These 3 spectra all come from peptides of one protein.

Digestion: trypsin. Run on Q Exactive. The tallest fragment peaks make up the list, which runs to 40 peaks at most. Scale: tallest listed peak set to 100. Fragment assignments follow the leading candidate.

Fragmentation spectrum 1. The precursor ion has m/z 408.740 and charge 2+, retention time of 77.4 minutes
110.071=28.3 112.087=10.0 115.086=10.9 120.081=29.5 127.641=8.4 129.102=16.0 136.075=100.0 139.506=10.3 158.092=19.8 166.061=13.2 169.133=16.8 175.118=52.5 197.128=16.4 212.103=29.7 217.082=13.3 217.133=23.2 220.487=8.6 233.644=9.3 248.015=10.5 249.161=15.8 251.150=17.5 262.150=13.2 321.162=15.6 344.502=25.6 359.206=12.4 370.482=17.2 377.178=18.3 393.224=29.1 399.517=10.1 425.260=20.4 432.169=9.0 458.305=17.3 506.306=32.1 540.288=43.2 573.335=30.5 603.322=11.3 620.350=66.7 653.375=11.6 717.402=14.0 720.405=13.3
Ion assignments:
mz,ion
112.087,imm(R-NH3)
120.081,imm(F)
158.092,y1-NH3
169.133,a2
175.118,y1
197.128,b2
359.206,y6(2+)
393.224,y3
506.306,y4
603.322,y5-NH3
620.350,y5
717.402,y6
Best hit: VPNLFAR
Est. probability: 99%

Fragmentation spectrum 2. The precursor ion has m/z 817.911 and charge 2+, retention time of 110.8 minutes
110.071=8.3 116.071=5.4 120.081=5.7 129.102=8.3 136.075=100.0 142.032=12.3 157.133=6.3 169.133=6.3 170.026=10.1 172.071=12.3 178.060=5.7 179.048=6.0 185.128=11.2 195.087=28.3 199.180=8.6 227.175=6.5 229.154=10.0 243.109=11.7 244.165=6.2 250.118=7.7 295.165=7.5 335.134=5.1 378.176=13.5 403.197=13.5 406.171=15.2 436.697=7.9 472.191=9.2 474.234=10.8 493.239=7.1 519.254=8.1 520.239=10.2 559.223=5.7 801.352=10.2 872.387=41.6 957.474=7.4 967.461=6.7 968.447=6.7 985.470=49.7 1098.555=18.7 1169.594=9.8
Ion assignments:
mz,ion
110.071,imm(H)
136.075,imm(Y)
157.133,int(AL-CO)
172.071,int(GN)
185.128,int(AL)
195.087,b2
199.180,int(LL-CO)
227.175,int(LL)
243.109,int(AGN)
295.165,y2
335.134,int(GNY)
406.171,int(AGNY)
436.697,b8(2+)
472.191,b4
493.239,b9(2+)
520.239,y5-NH3
559.223,b5
801.352,b7
872.387,b8
957.474,a9
967.461,b9-H2O
968.447,b9-NH3
985.470,b9
1098.555,b10
1169.594,b11
Best hit: GHNYSLEALLAGNYL
Est. probability: 99%

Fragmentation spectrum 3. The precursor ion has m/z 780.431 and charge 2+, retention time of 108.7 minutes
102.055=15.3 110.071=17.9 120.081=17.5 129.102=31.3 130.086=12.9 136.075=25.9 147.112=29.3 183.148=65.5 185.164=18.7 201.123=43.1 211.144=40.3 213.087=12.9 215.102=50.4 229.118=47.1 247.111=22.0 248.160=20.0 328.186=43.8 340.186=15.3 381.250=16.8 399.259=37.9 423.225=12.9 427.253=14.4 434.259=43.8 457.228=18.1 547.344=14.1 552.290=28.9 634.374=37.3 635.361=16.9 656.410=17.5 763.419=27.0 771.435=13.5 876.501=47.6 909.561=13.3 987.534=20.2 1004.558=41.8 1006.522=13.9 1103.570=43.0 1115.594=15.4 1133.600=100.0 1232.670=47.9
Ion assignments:
mz,ion
102.055,imm(E)
129.102,y1-H2O
130.086,y1-NH3
147.112,y1
201.123,int(SL)
215.102,b2
229.118,int(N(deam)L)
248.160,y2
328.186,b3
399.259,a4
427.253,b4
434.259,y4
457.228,int(N(deam)LVE)
547.344,y5
634.374,y6
763.419,y7
876.501,y8
987.534,y9-NH3
1004.558,y9
1115.594,y10-H2O
1133.600,y10
1232.670,y11
Best hit: VN(deam)LVEQLESLSVTK
Est. probability: 98%

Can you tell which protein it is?
Phosphatidylserine decarboxylase proenzyme (psd, P0A8K3, Escherichia coli).

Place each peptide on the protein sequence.
GHNYSLEALLAGNYL (109-123), VPNLFAR (175-181), VNLVEQLESLSVTK (265-278).

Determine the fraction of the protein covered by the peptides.
Coverage 11% (36/322 residues).